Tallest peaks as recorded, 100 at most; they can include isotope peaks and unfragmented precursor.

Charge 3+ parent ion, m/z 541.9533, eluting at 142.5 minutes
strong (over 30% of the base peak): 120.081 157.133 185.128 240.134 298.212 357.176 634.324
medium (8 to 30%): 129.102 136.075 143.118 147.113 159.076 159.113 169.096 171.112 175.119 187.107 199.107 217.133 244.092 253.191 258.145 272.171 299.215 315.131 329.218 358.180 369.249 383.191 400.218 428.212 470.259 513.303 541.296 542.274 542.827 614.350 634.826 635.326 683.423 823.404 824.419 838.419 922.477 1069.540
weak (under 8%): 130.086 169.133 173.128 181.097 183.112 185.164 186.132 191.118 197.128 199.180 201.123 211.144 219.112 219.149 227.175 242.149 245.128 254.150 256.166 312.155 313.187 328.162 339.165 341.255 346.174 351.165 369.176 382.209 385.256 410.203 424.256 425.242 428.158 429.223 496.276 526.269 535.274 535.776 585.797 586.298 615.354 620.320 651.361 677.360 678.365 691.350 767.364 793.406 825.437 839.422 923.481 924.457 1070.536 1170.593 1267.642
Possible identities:
* VSAVPTFVGDEHLPR [secure]
Molecular formula: C73H114N20O22
Precursor mass error: -2.2 ppm
Backbone bonds with an ion: 11 of 14
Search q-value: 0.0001
Precursor neutral mass: 1622.838 Da
Order not fixed by the main ion series: V1-S2, G9-D10, E11-H12
Fragment matches: 120.081 -> Imm-F, 159.113 -> a2, 169.096 -> b2-H2O, 175.119 -> y1, 187.107 -> b2, 240.134 -> b3-H2O, 258.145 -> b3, 272.171 -> y2, 346.174 -> internal PTF, 385.256 -> y3, 526.269 -> y9-H2O^2, 535.274 -> y9^2, 535.776 -> y9^2 isotope, 585.797 -> y10^2, 586.298 -> y10^2 isotope, 634.324 -> y11^2, 634.826 -> y11^2 isotope, 635.326 -> y11^2 2nd isotope, 651.361 -> y5, 823.404 -> y7, 922.477 -> y8, 923.481 -> y8 isotope, 1069.540 -> y9, 1070.536 -> y9 isotope, 1170.593 -> y10, 1267.642 -> y11

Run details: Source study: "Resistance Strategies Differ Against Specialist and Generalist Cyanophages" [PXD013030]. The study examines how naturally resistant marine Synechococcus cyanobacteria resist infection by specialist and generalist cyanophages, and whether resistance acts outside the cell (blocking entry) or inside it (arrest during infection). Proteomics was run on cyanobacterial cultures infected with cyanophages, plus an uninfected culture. Experimental condition: organism: Synechococcus; treatment: cyanophage infection. For digestion, trypsin was used. Data were collected with HCD fragmentation on Q Exactive.